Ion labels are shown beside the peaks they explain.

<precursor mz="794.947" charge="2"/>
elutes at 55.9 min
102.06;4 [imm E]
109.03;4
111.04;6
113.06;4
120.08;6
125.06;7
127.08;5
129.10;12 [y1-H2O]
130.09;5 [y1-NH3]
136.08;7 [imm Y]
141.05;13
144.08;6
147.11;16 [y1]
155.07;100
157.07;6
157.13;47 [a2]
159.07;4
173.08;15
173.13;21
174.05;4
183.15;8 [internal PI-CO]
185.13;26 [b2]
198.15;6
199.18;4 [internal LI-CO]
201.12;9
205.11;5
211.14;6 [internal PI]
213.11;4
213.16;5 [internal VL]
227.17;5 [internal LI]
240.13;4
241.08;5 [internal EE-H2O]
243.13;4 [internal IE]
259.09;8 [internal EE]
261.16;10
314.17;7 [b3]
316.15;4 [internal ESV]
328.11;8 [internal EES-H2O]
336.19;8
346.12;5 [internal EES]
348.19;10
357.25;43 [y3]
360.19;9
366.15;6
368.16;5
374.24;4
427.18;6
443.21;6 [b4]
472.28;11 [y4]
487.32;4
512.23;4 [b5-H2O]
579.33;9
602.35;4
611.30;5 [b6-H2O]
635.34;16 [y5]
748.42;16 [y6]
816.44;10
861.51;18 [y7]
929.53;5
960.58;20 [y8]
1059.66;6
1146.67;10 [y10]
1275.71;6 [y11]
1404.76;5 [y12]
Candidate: AIEESVVLIYDPIK (confidence 99%)
Modified residues: none
Bond coverage: 10 of 13
From protein: Eukaryotic translation initiation factor 3 subunit H (EIF3H, O15372)
Residues: 143-156
Neutral mass: 1587.879 Da
Residues whose order the peaks leave open: A1-I2, S5-V6, P12-I13

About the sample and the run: The sample originates from Homo sapiens. Sample conditions: strain: RKO; material: cells; extract: streptavidin-enriched probe-labelled cysteine peptides. Which fragmentation method? HCD.